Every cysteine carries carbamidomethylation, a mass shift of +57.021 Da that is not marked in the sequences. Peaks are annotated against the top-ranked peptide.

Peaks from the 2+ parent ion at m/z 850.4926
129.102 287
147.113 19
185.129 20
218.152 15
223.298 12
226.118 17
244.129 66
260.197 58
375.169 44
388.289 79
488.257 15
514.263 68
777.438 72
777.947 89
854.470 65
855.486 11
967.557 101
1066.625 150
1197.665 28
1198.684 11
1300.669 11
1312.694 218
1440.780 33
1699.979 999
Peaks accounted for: 129.102 (y1-H2O) | 147.113 (y1) | 260.197 (y2) | 375.169 (internal MDK) | 388.289 (y3) | 488.257 (internal MDKI) | 514.263 (b4) | 777.438 (b14++) | 854.470 (b8) | 967.557 (b9) | 1066.625 (b10) | 1197.665 (b11) | 1312.694 (b12) | 1440.780 (b13) | 1699.979 (precursor)
Shortlist:
  IREDVGAIIVMDKIK - 0.99
PTMs: none
Molecular formula: C75H134N20O22S
Monoisotopic mass: 1698.9702 Da
Intensity explained: 90%
Bond coverage: 8 of 14
Species: Nitrososphaera viennensis
Observed mass: 1698.971 Da
Order not shown by the fragments: I1-D4, V5-I8

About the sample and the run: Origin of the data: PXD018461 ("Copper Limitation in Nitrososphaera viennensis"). The sample originates from Nitrososphaera viennensis EN76. The sample: strain: EN76; material: cells; treatment: copper limitation (TETA chelator); time: 13 days; extract: TRIzol protein extract. Proteins were cut into peptides with trypsin. For these measurements the instrument was Q Exactive Plus. Fragments with a clear isotope pattern were recalculated as singly charged ions.